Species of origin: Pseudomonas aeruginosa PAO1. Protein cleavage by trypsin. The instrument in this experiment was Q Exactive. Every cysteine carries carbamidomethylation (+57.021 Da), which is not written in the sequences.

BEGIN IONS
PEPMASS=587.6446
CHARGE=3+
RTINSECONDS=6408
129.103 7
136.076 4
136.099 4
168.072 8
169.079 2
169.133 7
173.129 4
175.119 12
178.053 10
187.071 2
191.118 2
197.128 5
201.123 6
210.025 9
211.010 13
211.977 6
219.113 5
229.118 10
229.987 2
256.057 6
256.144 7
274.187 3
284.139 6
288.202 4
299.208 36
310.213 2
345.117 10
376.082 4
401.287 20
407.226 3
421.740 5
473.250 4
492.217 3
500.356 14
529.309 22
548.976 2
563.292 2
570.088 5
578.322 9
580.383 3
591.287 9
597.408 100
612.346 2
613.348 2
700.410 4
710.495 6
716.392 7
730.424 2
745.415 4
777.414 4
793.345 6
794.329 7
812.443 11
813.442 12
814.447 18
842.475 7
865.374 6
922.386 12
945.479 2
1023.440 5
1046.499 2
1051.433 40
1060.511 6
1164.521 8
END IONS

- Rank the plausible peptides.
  {"ADAPHVSDEELPVLLR": "near certain, 99%"}

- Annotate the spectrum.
  175.119 -> y1 | 288.202 -> y2 | 401.287 -> y3 | 500.356 -> y4 | 597.408 -> y5 | 299.208 -> y5^2 | 710.495 -> y6 | 187.071 -> b2 | 492.217 -> b5 | 591.287 -> b6 | 793.345 -> b8 | 922.386 -> b9 | 1051.433 -> b10 | 1164.521 -> b11 | 580.383 -> y5-NH3 | 563.292 -> a6 | 1023.440 -> a10 | 169.133 -> int PV-CO | 197.128 -> int PV | 310.213 -> int LPV

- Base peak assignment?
  The peak at m/z 597.408 is assigned to y5, which represents the last 5 residues (PVLLR), charge 1+.

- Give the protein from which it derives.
  Pterin-4-alpha-carbinolamine dehydratase (phhB, P43335), residues 14 to 29.

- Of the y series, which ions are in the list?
  y1, y2, y3, y4, y5 and y6.